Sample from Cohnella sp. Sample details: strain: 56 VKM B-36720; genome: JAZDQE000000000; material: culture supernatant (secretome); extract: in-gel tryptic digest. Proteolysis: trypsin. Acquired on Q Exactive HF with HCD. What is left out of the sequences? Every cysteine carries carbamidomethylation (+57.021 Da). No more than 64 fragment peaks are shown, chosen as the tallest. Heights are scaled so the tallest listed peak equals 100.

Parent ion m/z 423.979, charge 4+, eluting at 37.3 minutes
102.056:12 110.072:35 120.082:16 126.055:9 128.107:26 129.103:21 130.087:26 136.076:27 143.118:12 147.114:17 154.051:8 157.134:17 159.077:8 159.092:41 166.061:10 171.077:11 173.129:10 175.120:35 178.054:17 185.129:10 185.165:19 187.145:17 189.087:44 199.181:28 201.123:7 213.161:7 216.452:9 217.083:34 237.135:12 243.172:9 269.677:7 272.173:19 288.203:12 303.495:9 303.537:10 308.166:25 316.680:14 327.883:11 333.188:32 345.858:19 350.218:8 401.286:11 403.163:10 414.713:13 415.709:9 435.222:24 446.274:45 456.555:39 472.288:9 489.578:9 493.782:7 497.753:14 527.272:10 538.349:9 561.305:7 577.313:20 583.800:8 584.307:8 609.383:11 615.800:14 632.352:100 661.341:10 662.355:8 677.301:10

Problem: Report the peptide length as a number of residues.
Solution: Length: 16 residues.

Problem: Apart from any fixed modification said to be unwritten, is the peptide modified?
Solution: Yes. To report: oxidation on M11.

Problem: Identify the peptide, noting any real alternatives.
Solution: LLVHGSDGASM[+15.9949]AHLLR
Probability: 0.99

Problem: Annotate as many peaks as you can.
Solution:
y1 175.12
y2 288.20
y3 401.29
y4 538.35
y4²⁺ 269.68
y5 609.38
y12²⁺ 615.80
y13³⁺ 456.56
y14³⁺ 489.58
y15³⁺ 527.27
y12-CH4SO²⁺ 583.80
a2 199.18
Imm-H 110.07
y12-CH4SO²⁺ 13C 584.31